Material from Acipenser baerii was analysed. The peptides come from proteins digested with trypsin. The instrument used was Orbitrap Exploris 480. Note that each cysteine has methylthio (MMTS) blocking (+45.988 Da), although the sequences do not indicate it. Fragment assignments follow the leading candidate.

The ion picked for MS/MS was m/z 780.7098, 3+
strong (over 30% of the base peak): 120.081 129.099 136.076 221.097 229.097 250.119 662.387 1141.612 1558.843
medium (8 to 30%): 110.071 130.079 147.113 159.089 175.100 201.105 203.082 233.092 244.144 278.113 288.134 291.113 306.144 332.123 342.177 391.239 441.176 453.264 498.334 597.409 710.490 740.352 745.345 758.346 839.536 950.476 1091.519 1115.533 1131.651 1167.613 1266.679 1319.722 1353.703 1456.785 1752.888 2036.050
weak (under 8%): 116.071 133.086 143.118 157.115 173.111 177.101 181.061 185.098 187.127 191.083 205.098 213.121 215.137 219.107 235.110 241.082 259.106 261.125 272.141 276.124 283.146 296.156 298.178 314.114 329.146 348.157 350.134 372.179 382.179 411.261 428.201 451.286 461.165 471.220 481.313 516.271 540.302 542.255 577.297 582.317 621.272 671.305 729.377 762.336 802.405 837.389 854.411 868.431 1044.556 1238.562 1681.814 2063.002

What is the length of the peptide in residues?
Number of residues: 20.

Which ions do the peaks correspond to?
147.11 = y1 +K | 662.39 = y6 | 453.26 = y8²⁺ +KD | 1167.61 = y10 +DF | 1266.68 = y11 +V | 1353.70 = y12 +S | 1681.81 = y15 +EAQ | 1752.89 = y16 +A | 950.48 = y17²⁺ +F | 2063.00 = y18 +Y | 278.11 = b2 +NY | 441.18 = b3 +Y | 868.43 = y16-NH3²⁺ | 250.12 = a2 | 329.15 = EAQ internal | 348.16 = FAE internal | 382.18 = YFA internal | 120.08 = imm. F | 136.08 = imm. Y

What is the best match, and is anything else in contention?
{"NYYFAEAQSVDFKDPSFLAK": 0.99}

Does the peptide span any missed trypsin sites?
1 missed, following K13.

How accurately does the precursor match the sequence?
Using the theoretical m/z of 780.7109, one obtains an error of -1.5 ppm.

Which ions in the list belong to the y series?
y1, y6, y8, y10, y11, y12, y15, y16, y17 and y18.